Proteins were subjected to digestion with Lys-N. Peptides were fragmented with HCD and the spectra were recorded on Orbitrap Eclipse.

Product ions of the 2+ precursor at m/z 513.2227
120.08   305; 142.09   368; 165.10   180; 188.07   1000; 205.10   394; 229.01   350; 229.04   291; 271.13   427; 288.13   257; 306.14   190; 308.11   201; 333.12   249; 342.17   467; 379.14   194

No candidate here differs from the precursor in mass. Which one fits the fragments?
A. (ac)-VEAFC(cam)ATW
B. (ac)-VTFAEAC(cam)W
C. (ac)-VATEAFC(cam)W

A

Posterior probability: 99%
Peak assignments: 120.08 [imm. F], 142.09 [b(1)], 205.10 [y(1)], 271.13 [b(2)], 288.13 [y(2)-H2O], 306.14 [y(2)], 308.11 [int(FC(cam))], 333.12 [int(C(cam)AT)], 342.17 [b(3)], 379.14 [int(AFC(cam))]